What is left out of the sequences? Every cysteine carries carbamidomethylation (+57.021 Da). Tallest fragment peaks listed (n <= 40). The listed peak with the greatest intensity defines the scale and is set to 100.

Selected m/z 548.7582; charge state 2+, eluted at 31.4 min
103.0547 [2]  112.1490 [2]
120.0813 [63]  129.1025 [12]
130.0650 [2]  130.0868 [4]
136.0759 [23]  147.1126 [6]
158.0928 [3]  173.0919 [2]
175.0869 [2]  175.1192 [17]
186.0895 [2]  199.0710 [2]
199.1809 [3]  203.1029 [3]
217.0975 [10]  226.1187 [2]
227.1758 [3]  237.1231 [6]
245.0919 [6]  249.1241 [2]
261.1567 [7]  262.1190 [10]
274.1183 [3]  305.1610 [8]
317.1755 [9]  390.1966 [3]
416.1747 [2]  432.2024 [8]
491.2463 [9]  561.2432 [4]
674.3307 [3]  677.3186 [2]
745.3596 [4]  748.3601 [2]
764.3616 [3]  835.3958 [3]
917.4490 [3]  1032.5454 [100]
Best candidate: FNASWTENK (confident, 99%)
Mods: none
Elemental formula: C49H69N13O16
Precursor mass error: +3.0 ppm
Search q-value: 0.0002
Neutral mass: 1095.502 Da
Order not fixed by the main ion series: F1-N2
Identified fragments: F immonium (120.08); y_1-H2O (129.10); b_2 (262.12); y_4 (491.25); a_3 (305.16); y_2 (261.16); y_1 (147.11); b_2-NH3 (245.09); y_4-H2O^2 (237.12); y_1-NH3 (130.09); y_6 (764.36); y_7 (835.40); y_3 (390.20); y_5 (677.32)

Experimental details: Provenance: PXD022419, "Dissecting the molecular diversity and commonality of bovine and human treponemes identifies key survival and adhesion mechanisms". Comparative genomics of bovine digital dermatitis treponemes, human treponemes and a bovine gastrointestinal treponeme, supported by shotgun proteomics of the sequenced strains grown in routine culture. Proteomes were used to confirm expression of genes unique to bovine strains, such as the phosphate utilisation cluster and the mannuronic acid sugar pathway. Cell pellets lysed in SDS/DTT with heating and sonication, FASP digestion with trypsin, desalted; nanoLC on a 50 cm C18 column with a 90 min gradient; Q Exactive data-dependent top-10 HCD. Proteolytic enzyme: trypsin. Instrument of acquisition: Q Exactive.